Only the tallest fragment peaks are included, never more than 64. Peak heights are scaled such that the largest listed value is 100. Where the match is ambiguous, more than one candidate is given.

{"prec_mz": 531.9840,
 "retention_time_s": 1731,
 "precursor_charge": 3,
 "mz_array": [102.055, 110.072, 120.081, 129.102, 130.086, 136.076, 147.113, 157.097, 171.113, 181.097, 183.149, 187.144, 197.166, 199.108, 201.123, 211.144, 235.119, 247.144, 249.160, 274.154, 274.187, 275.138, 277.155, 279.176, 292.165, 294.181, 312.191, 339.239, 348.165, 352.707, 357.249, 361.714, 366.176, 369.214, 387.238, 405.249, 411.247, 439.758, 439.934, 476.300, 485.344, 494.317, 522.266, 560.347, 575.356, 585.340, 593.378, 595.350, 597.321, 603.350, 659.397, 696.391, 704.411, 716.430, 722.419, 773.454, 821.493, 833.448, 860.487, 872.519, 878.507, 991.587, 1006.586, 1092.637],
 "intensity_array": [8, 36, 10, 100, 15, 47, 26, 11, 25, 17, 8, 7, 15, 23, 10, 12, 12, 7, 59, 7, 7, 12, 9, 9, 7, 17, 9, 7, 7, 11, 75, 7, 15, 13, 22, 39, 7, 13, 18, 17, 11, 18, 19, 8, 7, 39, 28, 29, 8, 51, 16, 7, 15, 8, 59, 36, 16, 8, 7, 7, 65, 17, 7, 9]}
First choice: KYIPTLGVEVHPLK (0.99)
Calculated monoisotopic mass: 1592.9290 Da
Intensity explained: 84%
Backbone bonds with an ion: 10 of 13
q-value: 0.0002
Residues whose order the peaks leave open: K1-Y2, V10-H11, P12-L13
Annotation: [(102.055, "imm E"), (110.072, "imm H"), (129.102, "y1-H2O"), (130.086, "y1-NH3"), (136.076, "imm Y"), (147.113, "y1"), (157.097, "internal GV"), (171.113, "internal LG"), (181.097, "internal PT-H2O"), (183.149, "internal IP-CO"), (199.108, "internal PT"), (211.144, "internal IP"), (235.119, "internal HP"), (249.160, "internal YI-CO"), (274.154, "b2-H2O"), (275.138, "b2-NH3"), (277.155, "internal YI"), (292.165, "b2"), (294.181, "internal IPT-H2O"), (312.191, "internal IPT"), (339.239, "y3-H2O"), (348.165, "internal EVH-H2O"), (352.707, "y6-H2O 2+"), (357.249, "y3"), (361.714, "y6 2+"), (366.176, "internal EVH"), (369.214, "internal PTLG"), (405.249, "b3"), (411.247, "y7 2+"), (439.758, "y8 2+"), (476.300, "y4-H2O"), (575.356, "a5"), (585.340, "b5-H2O"), (593.378, "y5"), (595.350, "y11 2+"), (597.321, "internal PTLGVE"), (603.350, "b5"), (704.411, "y6-H2O"), (716.430, "b6"), (722.419, "y6"), (773.454, "b7"), (821.493, "y7"), (872.519, "b8"), (878.507, "y8"), (991.587, "y9"), (1092.637, "y10")]

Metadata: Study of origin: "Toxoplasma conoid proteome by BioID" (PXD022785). Source organism: Toxoplasma gondii RH. The sample: strain: RH Δku80 TATi; material: tachyzoites; treatment: biotin; dose: 150 µM; time: 24 h; medium: ED1 medium in human foreskin fibroblasts; extract: streptavidin pulldown. The proteins had been digested by trypsin. Measured on Q Exactive.